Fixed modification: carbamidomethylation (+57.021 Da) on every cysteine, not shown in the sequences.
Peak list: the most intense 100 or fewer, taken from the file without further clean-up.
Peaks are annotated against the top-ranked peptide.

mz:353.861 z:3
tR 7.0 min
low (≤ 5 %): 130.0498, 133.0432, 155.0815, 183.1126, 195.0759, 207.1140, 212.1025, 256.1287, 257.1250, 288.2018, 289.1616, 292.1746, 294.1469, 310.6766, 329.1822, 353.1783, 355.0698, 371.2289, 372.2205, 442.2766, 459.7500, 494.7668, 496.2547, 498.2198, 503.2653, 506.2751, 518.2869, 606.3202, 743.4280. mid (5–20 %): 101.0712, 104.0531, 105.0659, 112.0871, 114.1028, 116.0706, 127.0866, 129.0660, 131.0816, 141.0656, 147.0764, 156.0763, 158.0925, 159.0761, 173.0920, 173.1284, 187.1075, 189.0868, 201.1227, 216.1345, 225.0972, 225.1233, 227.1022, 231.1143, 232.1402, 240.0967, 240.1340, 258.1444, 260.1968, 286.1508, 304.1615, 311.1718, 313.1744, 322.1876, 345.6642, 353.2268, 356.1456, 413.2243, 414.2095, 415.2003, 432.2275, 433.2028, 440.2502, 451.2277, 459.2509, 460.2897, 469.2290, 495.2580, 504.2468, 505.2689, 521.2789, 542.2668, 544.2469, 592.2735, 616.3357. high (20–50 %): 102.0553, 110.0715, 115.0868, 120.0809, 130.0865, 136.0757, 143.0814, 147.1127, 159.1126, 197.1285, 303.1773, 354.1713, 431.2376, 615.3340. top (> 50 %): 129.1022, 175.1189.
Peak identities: [(147.1127, "y1 +K"), (260.1968, "y2 +I"), (518.2869, "y4 +EE"), (615.3340, "y5 +P"), (743.4280, "y6 +K"), (372.2205, "y6 2+"), (459.2509, "y8 2+ +SS"), (494.7668, "y9 2+ +A"), (143.0814, "b2 +AA"), (129.1022, "y1-H2O"), (130.0865, "y1-NH3"), (371.2289, "y3-H2O"), (212.1025, "b3-H2O"), (115.0868, "a2"), (102.0553, "imm. E"), (459.7500, "y8 2+ 13C"), (616.3357, "y5 13C")]
Possible identities: {"AASSKPEEIK": "99%"}
Molecular formula: C45H78N12O17; Calculated mass: 1058.5608 Da; Intensity explained: 31%; Backbone bonds with an ion: 7 of 9; Protein's organism: Homo sapiens; Measured neutral mass: 1058.561 Da; Order not shown by the fragments: none

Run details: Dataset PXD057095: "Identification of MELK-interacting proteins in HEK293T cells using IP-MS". The analysed material came from Homo sapiens. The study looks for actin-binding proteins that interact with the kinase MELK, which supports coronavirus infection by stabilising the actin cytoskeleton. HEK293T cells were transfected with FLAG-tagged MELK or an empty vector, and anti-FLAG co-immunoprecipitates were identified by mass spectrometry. Experimental condition: strain: HEK293T; material: cell lysate; extract: anti-FLAG immunoprecipitate, 3×FLAG peptide eluate; time: 48 h after transfection. The protein sample was treated with trypsin for digestion. Spectra from Q Exactive HF, fragmentation method HCD.